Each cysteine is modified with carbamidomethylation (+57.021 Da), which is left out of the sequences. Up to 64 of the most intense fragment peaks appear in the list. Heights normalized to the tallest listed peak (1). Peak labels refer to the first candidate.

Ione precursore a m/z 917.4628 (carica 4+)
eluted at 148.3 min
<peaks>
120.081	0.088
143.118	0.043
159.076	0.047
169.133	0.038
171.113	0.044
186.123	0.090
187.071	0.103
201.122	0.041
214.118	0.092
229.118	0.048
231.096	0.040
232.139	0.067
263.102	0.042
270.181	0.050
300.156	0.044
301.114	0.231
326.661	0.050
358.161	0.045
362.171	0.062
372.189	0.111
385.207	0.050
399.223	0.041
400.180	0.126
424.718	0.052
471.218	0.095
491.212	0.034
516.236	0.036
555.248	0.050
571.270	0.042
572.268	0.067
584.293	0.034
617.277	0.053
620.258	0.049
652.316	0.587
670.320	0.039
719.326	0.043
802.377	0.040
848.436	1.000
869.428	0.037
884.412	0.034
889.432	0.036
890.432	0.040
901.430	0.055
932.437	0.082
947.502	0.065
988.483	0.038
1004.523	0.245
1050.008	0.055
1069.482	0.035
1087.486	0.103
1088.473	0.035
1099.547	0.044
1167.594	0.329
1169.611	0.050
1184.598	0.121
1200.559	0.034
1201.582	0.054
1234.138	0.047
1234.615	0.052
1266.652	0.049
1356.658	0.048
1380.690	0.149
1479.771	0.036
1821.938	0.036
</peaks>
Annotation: F immonium at 120.08; internal-VA-CO at 143.12; a2 at 159.08; internal-VA at 171.11; internal-NV-CO at 186.12; b2 at 187.07; internal-EV-CO at 201.12; internal-NV at 214.12; internal-EV at 229.12; internal-TE at 231.10; y2 at 232.14; internal-DF at 263.10; internal-IVG at 270.18; internal-EVA at 300.16; b3 at 301.11; y6 2+ at 326.66; internal-VEE at 358.16; internal-VDF at 362.17; a4 at 372.19; internal-DIVG at 385.21; internal-VADI at 399.22; b4 at 400.18; y8 2+ at 424.72; b5 at 471.22; internal-DFVE at 491.21; b6-NH3 at 555.25; b6 at 572.27; y11 2+ at 584.29; y6 at 652.32; y8 at 848.44; y16 2+ at 869.43; b9 at 901.43; y9 at 947.50; y10 at 1004.52; y19 2+ at 1050.01; b11-H2O at 1069.48; b11 at 1087.49; y20 2+ at 1099.55; y11 at 1167.59; y22 2+ at 1184.60; b12 at 1200.56; y23 2+ at 1234.14; y12 at 1266.65; b14 at 1356.66; y13 at 1380.69; y14 at 1479.77
Proposed sequence: GENVATTEVADIVGLVDFVEEVNVYGVPVPGHEGR
Confidence: confident, 99%
Chemical formula: C162H252N42O55; Precursor error: +0.2 ppm; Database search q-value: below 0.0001; From protein: Long-chain fatty acid transport protein 2 (Slc27a2, O35488); Precursor neutral mass: 3665.822 Da; Stretches of unproven order: G1-E2, T7-V9, A10-D11, D17-V19, P28-V29, P30-E33, G34-R35

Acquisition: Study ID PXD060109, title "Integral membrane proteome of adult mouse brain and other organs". The biological source of the sample is Mus musculus. Recorded for this sample: genotype: wild type; material: kidney; extract: integral membrane fraction (carbonate-extracted); time: adult. The proteins underwent trypsin digestion.